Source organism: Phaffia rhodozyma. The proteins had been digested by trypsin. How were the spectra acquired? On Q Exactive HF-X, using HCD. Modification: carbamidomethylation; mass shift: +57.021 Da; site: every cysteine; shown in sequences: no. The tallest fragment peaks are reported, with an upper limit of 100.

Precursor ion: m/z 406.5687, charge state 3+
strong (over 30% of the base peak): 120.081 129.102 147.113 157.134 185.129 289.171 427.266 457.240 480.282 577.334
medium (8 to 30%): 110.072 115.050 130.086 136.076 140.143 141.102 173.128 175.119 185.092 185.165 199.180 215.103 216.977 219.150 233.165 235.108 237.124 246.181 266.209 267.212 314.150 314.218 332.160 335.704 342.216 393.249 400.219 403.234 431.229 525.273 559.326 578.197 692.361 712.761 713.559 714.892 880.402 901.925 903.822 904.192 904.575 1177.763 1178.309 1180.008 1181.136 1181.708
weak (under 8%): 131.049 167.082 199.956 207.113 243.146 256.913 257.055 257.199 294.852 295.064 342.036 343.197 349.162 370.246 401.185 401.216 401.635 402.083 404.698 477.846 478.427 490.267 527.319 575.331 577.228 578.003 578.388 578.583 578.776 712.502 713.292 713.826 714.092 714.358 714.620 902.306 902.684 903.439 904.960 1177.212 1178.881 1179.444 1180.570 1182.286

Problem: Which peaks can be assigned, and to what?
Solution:
  147.113 y1
  246.181 y2
  393.249 y3
  480.282 y4
  577.334 y5
  289.171 y5(2+)
  692.361 y6
  185.129 b2
  427.266 b3
  129.102 y1-H2O
  130.086 y1-NH3
  559.326 y5-H2O
  157.134 a2
  314.150 PSF-H2O internal
  332.160 PSF internal
  431.229 PSFV internal
  457.240 K[GG]VD internal
  120.081 F immonium

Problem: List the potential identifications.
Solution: ALK[GG]VDPSFVK, probability 0.99

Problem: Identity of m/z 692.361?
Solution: m/z 692.361 is identified as y6, representing the last 6 residues (DPSFVK), charge 1+.

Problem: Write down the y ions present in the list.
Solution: y1, y2, y3, y4, y5 and y6.

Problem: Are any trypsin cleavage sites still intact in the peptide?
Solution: There are none.

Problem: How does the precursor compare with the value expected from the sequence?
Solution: Calc. m/z 406.5678, error +2.2 ppm.